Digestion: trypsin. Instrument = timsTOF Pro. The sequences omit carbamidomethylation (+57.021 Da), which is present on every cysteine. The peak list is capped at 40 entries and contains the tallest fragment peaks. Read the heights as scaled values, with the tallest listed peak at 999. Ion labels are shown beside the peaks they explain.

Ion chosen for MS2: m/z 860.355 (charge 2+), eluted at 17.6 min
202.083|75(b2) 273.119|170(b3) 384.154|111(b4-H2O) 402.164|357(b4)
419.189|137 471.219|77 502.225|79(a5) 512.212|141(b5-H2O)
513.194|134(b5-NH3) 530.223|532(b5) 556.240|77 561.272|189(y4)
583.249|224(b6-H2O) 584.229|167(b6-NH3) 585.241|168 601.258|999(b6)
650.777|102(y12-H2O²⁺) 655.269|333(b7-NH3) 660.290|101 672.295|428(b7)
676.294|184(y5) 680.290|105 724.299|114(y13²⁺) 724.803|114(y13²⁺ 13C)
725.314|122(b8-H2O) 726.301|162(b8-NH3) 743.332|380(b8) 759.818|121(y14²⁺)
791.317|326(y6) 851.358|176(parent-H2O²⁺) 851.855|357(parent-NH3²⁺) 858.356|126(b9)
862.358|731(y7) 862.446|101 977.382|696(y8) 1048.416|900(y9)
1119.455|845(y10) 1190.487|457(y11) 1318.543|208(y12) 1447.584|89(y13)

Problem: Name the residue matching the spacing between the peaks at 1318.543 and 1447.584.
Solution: The gap is 129.041, which matches glutamate (E), residue mass 129.043.

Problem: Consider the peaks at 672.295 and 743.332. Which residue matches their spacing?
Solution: Measured gap 71.037 versus residue mass 71.037: a match to alanine (A).

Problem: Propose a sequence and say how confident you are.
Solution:
- NSAEQAAADADDEQER	high

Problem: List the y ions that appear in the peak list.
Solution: y4, y5, y6, y7, y8, y9, y10, y11, y12, y13 and y14.

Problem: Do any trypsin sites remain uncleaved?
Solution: None.

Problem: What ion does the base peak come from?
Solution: The signal at m/z 601.258 corresponds to b6, namely the first 6 residues (NSAEQA), charge 1+.